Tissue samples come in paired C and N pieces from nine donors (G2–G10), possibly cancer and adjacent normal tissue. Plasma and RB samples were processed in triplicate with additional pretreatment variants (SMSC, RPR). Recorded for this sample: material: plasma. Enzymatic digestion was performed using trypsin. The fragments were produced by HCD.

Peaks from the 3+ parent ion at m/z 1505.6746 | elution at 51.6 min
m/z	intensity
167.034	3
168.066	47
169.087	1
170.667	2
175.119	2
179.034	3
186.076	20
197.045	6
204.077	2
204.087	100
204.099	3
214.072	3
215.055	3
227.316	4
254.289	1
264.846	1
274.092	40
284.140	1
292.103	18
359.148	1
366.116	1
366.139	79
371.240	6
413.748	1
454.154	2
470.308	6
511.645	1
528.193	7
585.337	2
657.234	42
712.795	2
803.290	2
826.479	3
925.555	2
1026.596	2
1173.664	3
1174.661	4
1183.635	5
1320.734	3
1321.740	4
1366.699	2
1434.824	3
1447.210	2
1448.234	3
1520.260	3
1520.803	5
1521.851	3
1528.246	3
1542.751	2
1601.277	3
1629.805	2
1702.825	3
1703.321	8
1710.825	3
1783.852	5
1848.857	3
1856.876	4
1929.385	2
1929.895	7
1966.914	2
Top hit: VSNQTLSLFFTVLQDVPVR with an N-glycan of about 2352 Da, composition not settled, fairly high, 90%
Assignments:
167.034	3	?
168.066	47	HexNAc-2H2O
169.087	1	?
170.667	2	?
175.119	2	y1
179.034	3	?
186.076	20	HexNAc-H2O
197.045	6	?
204.077	2	?
204.087	100	HexNAc
204.099	3	?
214.072	3	?
215.055	3	?
227.316	4	?
254.289	1	?
264.846	1	?
274.092	40	NeuAc-H2O
284.140	1	?
292.103	18	NeuAc
359.148	1	?
366.116	1	?
366.139	79	HexHexNAc
371.240	6	y3
413.748	1	y7++
454.154	2	?
470.308	6	y4
511.645	1	?
528.193	7	Hex2HexNAc
585.337	2	y5
657.234	42	HexHexNAcNeuAc
712.795	2	?
803.290	2	?
826.479	3	y7
925.555	2	y8
1026.596	2	y9
1173.664	3	y10
1174.661	4	y10 iso1
1183.635	5	Y1++
1320.734	3	y11
1321.740	4	y11 iso1
1366.699	2	?
1434.824	3	?
1447.210	2	?
1448.234	3	?
1520.260	3	?
1520.803	5	?
1521.851	3	?
1528.246	3	Y5++
1542.751	2	?
1601.277	3	?
1629.805	2	?
1702.825	3	?
1703.321	8	?
1710.825	3	?
1783.852	5	?
1848.857	3	?
1856.876	4	?
1929.385	2	?
1929.895	7	?
1966.914	2	?